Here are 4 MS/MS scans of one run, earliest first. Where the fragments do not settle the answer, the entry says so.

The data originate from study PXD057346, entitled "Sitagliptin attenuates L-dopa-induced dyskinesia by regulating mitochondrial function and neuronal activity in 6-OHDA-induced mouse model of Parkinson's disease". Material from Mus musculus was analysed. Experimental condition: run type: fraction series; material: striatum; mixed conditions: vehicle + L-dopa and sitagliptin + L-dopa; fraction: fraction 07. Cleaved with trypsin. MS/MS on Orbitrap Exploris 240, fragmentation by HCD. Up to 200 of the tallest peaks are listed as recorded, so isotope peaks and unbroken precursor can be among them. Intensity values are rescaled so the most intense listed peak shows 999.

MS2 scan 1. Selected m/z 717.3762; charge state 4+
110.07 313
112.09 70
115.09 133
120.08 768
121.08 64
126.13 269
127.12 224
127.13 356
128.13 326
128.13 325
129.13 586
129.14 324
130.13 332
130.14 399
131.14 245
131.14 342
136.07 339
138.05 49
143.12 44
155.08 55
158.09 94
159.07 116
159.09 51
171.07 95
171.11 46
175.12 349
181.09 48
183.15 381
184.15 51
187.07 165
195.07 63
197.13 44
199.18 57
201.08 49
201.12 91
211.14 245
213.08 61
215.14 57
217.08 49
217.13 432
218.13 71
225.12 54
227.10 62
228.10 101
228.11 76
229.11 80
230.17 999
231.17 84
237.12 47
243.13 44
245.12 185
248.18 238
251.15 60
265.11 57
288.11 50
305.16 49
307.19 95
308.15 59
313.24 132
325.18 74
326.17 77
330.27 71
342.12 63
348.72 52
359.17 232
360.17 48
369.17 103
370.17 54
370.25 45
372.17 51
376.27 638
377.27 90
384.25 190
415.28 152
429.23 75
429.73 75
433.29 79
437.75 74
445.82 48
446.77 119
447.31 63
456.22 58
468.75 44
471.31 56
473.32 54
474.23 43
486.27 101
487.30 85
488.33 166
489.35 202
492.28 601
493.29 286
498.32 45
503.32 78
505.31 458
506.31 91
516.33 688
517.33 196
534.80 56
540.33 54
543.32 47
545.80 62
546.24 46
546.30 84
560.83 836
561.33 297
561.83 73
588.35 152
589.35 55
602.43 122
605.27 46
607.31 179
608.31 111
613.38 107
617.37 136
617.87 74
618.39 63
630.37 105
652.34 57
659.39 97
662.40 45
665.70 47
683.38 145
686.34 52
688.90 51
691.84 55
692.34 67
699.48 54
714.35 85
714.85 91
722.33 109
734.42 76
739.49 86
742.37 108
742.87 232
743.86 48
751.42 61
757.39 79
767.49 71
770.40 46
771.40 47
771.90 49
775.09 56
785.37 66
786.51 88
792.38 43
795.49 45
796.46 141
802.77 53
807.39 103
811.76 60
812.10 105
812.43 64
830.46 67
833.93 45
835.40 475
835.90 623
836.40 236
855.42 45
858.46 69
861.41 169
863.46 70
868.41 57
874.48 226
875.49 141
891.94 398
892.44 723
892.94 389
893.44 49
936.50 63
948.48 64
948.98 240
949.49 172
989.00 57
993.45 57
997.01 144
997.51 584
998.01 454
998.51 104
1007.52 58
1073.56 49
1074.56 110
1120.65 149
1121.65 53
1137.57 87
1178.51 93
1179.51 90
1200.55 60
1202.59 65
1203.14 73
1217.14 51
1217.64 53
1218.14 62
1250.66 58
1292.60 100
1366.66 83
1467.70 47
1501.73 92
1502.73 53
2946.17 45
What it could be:
1) TGK[+229.1629]PFNPLLGETYELVRDDLGFR 0.99
Formula: C128[13C]4H205N32[15N]O38 | Bonds covered: 14 of 22 | Protein match: Oxysterol-binding protein-related protein 1 (Osbpl1a, Q91XL9) | Protein's organism: Mus musculus | Order not shown by the fragments: T1-G2, F5-N6, G10-E11, Y13-E14, L15-R17, L20-F22
Ion assignments: 230.17 -> intact tag; 120.08 -> F immonium; 892.44 -> y15++ iso1; 516.33 -> b3+; 835.90 -> y14++ iso1; 492.28 -> y4+; 129.13 -> reporter ion; 835.40 -> y14++; 130.14 -> reporter ion; 891.94 -> y15++; 892.94 -> y15++ iso2; 127.13 -> reporter ion; 175.12 -> y1+; 131.14 -> reporter ion; 136.07 -> Y immonium; 130.13 -> reporter ion; 128.13 -> reporter ion; 128.13 -> reporter ion; 129.14 -> reporter ion; 493.29 -> y4+ iso1; 126.13 -> reporter ion; 131.14 -> reporter ion; 836.40 -> y14++ iso2; 359.17 -> internal PFN; 874.48 -> b6+; 127.12 -> reporter ion; 517.33 -> b3+ iso1; 607.31 -> y5+; 861.41 -> y7-NH3+; 488.33 -> a3+; 683.38 -> b11-H2O++; 997.01 -> y17++; 875.49 -> b6+ iso1; 159.07 -> b2+; 608.31 -> y5+ iso1; 722.33 -> y6+; 742.37 -> y12++; 613.38 -> b4+; 486.27 -> b7++; 307.19 -> b4++; 158.09 -> y1-NH3+; 231.17 -> intact tag iso1; 546.30 -> y9++ iso1; 429.23 -> b6-NH3++; 429.73 -> b6-NH3++ iso1; 437.75 -> b6++; 325.18 -> internal NPL; 112.09 -> R-NH3 immonium; 692.34 -> y11++ iso1; 1202.59 -> y10-NH3+; 948.48 -> y16++; 121.08 -> F immonium iso1; 936.50 -> b15-H2O++; 545.80 -> y9++; 456.22 -> internal PFNP; 691.84 -> y11++; 288.11 -> internal GET; 1073.56 -> y9-NH3+; 305.16 -> y2-NH3+; 893.44 -> y15++ iso3; 360.17 -> internal PFN iso1; 498.32 -> b3-H2O+

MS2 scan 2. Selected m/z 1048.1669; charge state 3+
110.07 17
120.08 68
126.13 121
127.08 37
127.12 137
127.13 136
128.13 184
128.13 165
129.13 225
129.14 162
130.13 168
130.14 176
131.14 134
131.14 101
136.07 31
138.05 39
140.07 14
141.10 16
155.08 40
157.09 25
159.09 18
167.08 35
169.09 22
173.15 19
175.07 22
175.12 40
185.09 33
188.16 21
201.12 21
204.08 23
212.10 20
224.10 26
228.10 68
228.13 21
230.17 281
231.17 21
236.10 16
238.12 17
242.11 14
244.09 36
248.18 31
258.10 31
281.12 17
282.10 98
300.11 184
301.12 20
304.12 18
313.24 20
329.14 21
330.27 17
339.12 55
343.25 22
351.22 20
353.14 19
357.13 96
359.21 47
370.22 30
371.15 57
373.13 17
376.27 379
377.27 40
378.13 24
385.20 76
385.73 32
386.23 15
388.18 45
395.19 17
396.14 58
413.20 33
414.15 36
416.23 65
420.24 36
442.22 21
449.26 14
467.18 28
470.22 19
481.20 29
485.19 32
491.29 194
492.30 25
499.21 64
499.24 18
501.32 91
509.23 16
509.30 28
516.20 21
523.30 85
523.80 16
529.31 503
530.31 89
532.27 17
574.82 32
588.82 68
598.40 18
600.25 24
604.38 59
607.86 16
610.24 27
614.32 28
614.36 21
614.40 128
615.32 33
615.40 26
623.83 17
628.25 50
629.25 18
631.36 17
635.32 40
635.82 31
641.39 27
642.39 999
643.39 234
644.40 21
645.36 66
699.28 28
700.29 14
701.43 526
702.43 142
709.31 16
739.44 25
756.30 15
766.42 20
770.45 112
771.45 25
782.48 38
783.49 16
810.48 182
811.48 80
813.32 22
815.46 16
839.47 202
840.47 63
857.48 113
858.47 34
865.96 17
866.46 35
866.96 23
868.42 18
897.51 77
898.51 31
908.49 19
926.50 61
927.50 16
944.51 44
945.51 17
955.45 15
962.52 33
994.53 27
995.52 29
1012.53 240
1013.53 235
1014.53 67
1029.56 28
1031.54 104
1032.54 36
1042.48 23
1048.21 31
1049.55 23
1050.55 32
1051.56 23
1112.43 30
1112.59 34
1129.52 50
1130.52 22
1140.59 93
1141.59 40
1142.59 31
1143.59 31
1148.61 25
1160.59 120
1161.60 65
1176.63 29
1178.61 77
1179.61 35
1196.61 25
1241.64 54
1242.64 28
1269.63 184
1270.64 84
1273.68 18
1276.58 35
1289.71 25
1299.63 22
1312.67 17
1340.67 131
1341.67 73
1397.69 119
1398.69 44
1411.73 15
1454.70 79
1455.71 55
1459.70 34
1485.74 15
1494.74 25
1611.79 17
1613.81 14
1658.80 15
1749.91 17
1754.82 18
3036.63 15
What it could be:
1) [+229.1629]-EGLLPASDQEAGGPSDIFSSSS[+79.9663]PLDK[+229.1629] 0.98
Formula: C127[13C]8H215N30[15N]2O51P | Bonds covered: 22 of 25 | Protein match: WASH complex subunit 2 (Washc2, Q6PGL7) | Protein's organism: Mus musculus | Order not shown by the fragments: P14-I17
Ion assignments: 642.39 -> b4+; 701.43 -> y4+; 529.31 -> b3+; 376.27 -> y1+; 230.17 -> intact tag; 1012.53 -> b8+; 1013.53 -> b8+ iso1; 643.39 -> b4+ iso1; 129.13 -> reporter ion; 491.29 -> y2+; 128.13 -> reporter ion; 300.11 -> internal PSD; 1269.63 -> b10+; 810.48 -> b6+; 130.14 -> reporter ion; 130.13 -> reporter ion; 128.13 -> reporter ion; 129.14 -> reporter ion; 702.43 -> y4+ iso1; 127.12 -> reporter ion; 127.13 -> reporter ion; 131.14 -> reporter ion; 1340.67 -> b11+; 614.40 -> a4+; 126.13 -> reporter ion; 1397.69 -> b12+; 857.48 -> y6-H3PO4+; 770.45 -> y5-H3PO4+; 1031.54 -> y8-H3PO4+; 131.14 -> reporter ion; 282.10 -> internal PSD-H2O; 357.13 -> internal GPSD; 1140.59 -> b9+; 501.32 -> a3+; 530.31 -> b3+ iso1; 1270.64 -> b10+ iso1; 811.48 -> b6+ iso1; 1454.70 -> b13+; 897.51 -> b7+; 1178.61 -> y9-H3PO4+; 1341.67 -> b11+ iso1; 120.08 -> F immonium; 1014.53 -> b8+ iso2; 416.23 -> b2+; 499.21 -> internal PASDQ; 604.38 -> y3+; 371.15 -> internal PASD; 1455.71 -> b13+ iso1; 1241.64 -> a10+; 628.25 -> internal PASDQE; 1129.52 -> y8+; 359.21 -> b1+; 944.51 -> y7-H3PO4+; 1398.69 -> b12+ iso1; 377.27 -> y1+ iso1; 1141.59 -> b9+ iso1; 155.08 -> internal GP; 782.48 -> a6+; 127.08 -> internal GP-CO; 1032.54 -> y8-H3PO4+ iso1; 244.09 -> internal DQ; 167.08 -> internal PS-H2O; 1276.58 -> y9+; 1179.61 -> y9-H3PO4+ iso1; 1112.59 -> a9+; 858.47 -> y6-H3PO4+ iso1; 185.09 -> internal PS; 413.20 -> internal PSDI; 385.73 -> y5-H3PO4++; 258.10 -> internal QE; 1142.59 -> b9+ iso2; 1143.59 -> b9+ iso3; 898.51 -> b7+ iso1; 1242.64 -> a10+ iso1; 994.53 -> b8-H2O+; 615.40 -> a4+ iso1; 224.10 -> internal GPS-H2O; 157.09 -> internal PS-CO; 492.30 -> y2+ iso1; 739.44 -> b5+; 771.45 -> y5-H3PO4+ iso1; 378.13 -> internal S[+79.9663]PL; 1042.48 -> y7+; 169.09 -> internal PA; 1130.52 -> y8+ iso1; 175.07 -> internal SS; 231.17 -> intact tag iso1; 329.14 -> internal QEA; 644.40 -> b4+ iso2; 212.10 -> internal GGP; 301.12 -> internal PSD iso1; 351.22 -> y4++; 629.25 -> internal PASDQE iso1; 868.42 -> y5+; 1312.67 -> a11+; 373.13 -> internal DQE; 945.51 -> y7-H3PO4+ iso1; 783.49 -> a6+ iso1; 141.10 -> internal PA-CO; 386.23 -> y5-H3PO4++ iso1; 955.45 -> y6+; 242.11 -> internal GPS

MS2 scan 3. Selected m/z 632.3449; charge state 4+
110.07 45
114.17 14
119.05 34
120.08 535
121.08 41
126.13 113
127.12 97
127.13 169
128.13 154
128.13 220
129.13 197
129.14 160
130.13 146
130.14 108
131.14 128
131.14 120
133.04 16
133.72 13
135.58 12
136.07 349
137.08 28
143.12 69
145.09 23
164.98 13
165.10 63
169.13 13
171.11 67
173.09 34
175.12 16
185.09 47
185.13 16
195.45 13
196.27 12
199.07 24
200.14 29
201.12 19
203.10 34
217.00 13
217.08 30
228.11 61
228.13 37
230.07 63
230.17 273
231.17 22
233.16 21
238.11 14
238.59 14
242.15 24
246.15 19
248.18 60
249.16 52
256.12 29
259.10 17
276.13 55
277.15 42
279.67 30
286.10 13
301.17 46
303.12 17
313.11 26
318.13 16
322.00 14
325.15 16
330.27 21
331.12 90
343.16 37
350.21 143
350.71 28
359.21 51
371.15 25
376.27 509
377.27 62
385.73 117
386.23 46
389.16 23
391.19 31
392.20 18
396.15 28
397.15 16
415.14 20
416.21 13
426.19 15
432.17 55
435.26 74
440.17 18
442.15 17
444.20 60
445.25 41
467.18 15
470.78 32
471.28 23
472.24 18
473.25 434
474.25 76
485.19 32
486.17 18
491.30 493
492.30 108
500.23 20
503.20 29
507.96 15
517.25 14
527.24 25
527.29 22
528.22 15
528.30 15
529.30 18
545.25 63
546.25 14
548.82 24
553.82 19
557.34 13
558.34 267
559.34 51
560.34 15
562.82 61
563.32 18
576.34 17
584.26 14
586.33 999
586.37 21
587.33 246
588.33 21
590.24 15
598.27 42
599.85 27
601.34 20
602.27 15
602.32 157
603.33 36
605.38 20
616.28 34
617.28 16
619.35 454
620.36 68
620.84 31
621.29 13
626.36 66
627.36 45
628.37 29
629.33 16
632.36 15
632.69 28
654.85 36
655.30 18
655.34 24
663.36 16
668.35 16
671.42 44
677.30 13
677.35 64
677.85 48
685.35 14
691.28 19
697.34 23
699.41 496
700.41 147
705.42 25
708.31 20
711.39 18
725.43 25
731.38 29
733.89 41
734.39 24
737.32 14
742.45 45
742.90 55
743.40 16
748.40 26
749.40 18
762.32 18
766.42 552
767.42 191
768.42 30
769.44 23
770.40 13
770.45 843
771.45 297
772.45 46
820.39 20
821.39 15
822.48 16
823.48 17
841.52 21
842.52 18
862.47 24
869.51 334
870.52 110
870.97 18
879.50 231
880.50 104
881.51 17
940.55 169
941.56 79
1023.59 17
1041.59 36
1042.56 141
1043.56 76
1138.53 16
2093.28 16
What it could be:
1) [+229.1629]-ENIIAVATTN[+0.9840]NLYIFQDK[+229.1629] 0.50
2) [+229.1629]-ENIIAVATTNN[+0.9840]LYIFQDK[+229.1629] 0.35
3) [+229.1629]-ENIIAVATTNNLYIFQDK[+229.1629] via the M+1 peak 0.05
The 1 Da shift has two readings: isotope or deamidation.
Protein match: Serine/threonine-protein phosphatase 2A 55 kDa regulatory subunit B alpha isoform (Ppp2r2a, Q6P1F6) | Protein's organism: Mus musculus
Ion assignments (top candidate): 586.33 -> b3+; 770.45 -> b5+; 766.42 -> y4+; 120.08 -> F immonium; 376.27 -> y1+; 699.41 -> b4+; 491.30 -> y2+; 619.35 -> y3+; 473.25 -> b2+; 136.07 -> Y immonium; 869.51 -> b6+; 771.45 -> b5+ iso1; 230.17 -> intact tag; 558.34 -> a3+; 587.33 -> b3+ iso1; 879.50 -> y5+; 128.13 -> reporter ion; 129.13 -> reporter ion; 767.42 -> y4+ iso1; 940.55 -> b7+; 127.13 -> reporter ion; 129.14 -> reporter ion; 602.32 -> y3-NH3+; 128.13 -> reporter ion; 700.41 -> b4+ iso1; 130.13 -> reporter ion; 1042.56 -> y6+; 131.14 -> reporter ion; 131.14 -> reporter ion; 126.13 -> reporter ion; 870.52 -> b6+ iso1; 130.14 -> reporter ion; 492.30 -> y2+ iso1; 880.50 -> y5+ iso1; 127.12 -> reporter ion; 331.12 -> internal TN[+0.9840]N; 941.56 -> b7+ iso1; 474.25 -> b2+ iso1; 1043.56 -> y6+ iso1; 143.12 -> internal AV-CO; 620.36 -> y3+ iso1; 171.11 -> internal AV; 230.07 -> internal N[+0.9840]N; 377.27 -> y1+ iso1; 444.20 -> internal TN[+0.9840]NL; 432.17 -> internal TTN[+0.9840]N; 276.13 -> internal FQ; 249.16 -> internal LY-CO; 359.21 -> b1+; 559.34 -> a3+ iso1; 185.09 -> internal TT-H2O; 301.17 -> y3-H2O++; 772.45 -> b5+ iso2; 742.45 -> a5+; 671.42 -> a4+; 277.15 -> internal LY; 121.08 -> F immonium iso1; 445.25 -> a2+; 228.13 -> internal NI; 343.16 -> internal N[+0.9840]NL; 603.33 -> y3-NH3+ iso1; 1041.59 -> b8+; 173.09 -> internal AT; 203.10 -> internal TT; 391.19 -> internal NLY; 217.08 -> internal TN[+0.9840]; 768.42 -> y4+ iso2; 200.14 -> internal NI-CO; 137.08 -> Y immonium iso1; 748.40 -> y4-H2O+; 313.11 -> internal TN[+0.9840]N-H2O; 199.07 -> internal TN[+0.9840]-H2O; 242.15 -> internal AVA; 862.47 -> y5-NH3+; 389.16 -> internal ATTN[+0.9840]; 145.09 -> internal AT-CO; 231.17 -> intact tag iso1; 588.33 -> b3+ iso2; 841.52 -> a6+; 601.34 -> y3-H2O+; 246.15 -> y2++; 749.40 -> y4-NH3+; 842.52 -> a6+ iso1; 1023.59 -> b8-H2O+; 881.51 -> y5+ iso2; 318.13 -> internal TTN[+0.9840]; 185.13 -> internal IA; 560.34 -> a3+ iso2

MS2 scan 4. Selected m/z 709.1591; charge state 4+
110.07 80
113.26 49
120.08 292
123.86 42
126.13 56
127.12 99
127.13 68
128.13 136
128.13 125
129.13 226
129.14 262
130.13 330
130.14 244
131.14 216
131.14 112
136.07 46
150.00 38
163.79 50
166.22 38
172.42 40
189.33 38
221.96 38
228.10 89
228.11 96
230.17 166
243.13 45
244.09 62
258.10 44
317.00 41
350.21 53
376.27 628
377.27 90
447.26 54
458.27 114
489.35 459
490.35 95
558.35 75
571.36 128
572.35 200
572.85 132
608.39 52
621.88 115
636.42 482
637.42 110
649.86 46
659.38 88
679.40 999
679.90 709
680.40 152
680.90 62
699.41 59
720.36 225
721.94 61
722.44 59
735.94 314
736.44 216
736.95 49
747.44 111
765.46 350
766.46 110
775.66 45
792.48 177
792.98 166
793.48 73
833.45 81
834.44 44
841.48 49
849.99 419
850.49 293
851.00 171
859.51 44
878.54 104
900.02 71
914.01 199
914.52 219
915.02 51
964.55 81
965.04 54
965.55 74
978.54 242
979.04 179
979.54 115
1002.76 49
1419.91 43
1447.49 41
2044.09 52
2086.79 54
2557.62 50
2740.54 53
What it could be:
1) [+229.1629]-VELQSK[+229.1629]VDLLN[+0.9840]QEIEFLK[+229.1629] 0.90
Formula: C121[13C]12H220N25[15N]3O38 | Bonds covered: 15 of 17 | Protein match: Keratin, type II cytoskeletal 2 epidermal (KRT2, P35908) | Protein's organism: Homo sapiens | Order not shown by the fragments: V1-E2, S5-K6
Ion assignments: 679.40 -> b8++; 679.90 -> b8++ iso1; 376.27 -> y1+; 636.42 -> y3+; 489.35 -> y2+; 849.99 -> b11++; 765.46 -> y4+; 130.13 -> reporter ion; 735.94 -> b9++; 850.49 -> b11++ iso1; 120.08 -> F immonium; 129.14 -> reporter ion; 130.14 -> reporter ion; 978.54 -> b13++; 129.13 -> reporter ion; 914.52 -> b12++ iso1; 131.14 -> reporter ion; 736.44 -> b9++ iso1; 572.35 -> b6++; 914.01 -> b12++; 979.04 -> b13++ iso1; 792.48 -> b10++; 851.00 -> b11++ iso2; 792.98 -> b10++ iso1; 230.17 -> intact tag; 680.40 -> b8++ iso2; 128.13 -> reporter ion; 572.85 -> b6++ iso1; 571.36 -> b3+; 128.13 -> reporter ion; 979.54 -> b13++ iso2; 621.88 -> b7++; 458.27 -> b2+; 131.14 -> reporter ion; 747.44 -> y4-H2O+; 637.42 -> y3+ iso1; 766.46 -> y4+ iso1; 878.54 -> y5+; 127.12 -> reporter ion; 490.35 -> y2+ iso1; 377.27 -> y1+ iso1; 659.38 -> internal SK[+229.1629]VD; 793.48 -> b10++ iso2; 127.13 -> reporter ion; 244.09 -> internal N[+0.9840]Q; 680.90 -> b8++ iso3; 699.41 -> b4+; 126.13 -> reporter ion; 915.02 -> b12++ iso2; 736.95 -> b9++ iso2; 841.48 -> b11-NH3++; 243.13 -> internal EL; 258.10 -> internal QE